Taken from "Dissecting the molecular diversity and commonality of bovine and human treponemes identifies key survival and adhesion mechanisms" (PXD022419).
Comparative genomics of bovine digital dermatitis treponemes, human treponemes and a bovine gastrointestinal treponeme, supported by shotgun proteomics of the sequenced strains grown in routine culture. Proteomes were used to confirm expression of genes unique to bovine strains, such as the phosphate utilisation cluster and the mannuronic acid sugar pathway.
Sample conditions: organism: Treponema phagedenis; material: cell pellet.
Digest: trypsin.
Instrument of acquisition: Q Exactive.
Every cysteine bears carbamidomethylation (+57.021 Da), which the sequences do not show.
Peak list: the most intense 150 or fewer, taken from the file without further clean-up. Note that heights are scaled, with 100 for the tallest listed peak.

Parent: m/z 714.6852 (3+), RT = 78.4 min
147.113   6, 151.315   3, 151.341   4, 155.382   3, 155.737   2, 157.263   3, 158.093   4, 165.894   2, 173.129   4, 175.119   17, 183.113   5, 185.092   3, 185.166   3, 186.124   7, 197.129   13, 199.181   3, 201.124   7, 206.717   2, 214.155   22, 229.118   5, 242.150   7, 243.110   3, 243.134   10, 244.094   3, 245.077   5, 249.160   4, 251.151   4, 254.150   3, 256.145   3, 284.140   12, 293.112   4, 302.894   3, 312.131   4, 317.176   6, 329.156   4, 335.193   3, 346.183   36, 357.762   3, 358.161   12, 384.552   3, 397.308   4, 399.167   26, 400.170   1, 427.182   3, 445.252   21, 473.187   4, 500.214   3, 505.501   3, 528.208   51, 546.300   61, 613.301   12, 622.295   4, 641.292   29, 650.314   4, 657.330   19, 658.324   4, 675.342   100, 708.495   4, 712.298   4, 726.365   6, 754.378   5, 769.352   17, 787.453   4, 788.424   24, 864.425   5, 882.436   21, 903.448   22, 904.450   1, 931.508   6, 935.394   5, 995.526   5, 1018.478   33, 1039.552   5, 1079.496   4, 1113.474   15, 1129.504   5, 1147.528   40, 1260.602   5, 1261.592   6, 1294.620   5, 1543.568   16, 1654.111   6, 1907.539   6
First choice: QIPWDELLEDDIETVGNR
Estimated probability: 99%
Not ruled out: nothing close
Mods: none | Mass error: +2.8 ppm | Observed mass: 2141.034 Da | Residues whose order the peaks leave open: Q1-I2, P3-E6, G16-N17
Ions assigned:
158.09,y1-NH3
173.13,TV-CO internal
175.12,y1
183.11,TV-H2O internal
201.12,TV internal
214.16,a2
229.12,DI internal
242.15,b2
243.13,EL internal
245.08,DE internal
256.15,PW-CO internal
284.14,PW internal
329.16,y3-NH3
346.18,y3
358.16,DEL internal
399.17,PWD internal
400.17,PWD internal isotope
445.25,y4
473.19,LEDD internal
528.21,PWDE internal
546.30,y5
622.30,b5-H2O
641.29,PWDEL internal
657.33,y6-H2O
675.34,y6
754.38,PWDELL internal
769.35,b6
788.42,y7
864.43,b7-H2O
882.44,b7
903.45,y8
904.45,y8 isotope
995.53,b8
1018.48,y9
1129.50,y10-H2O
1147.53,y10
1260.60,y11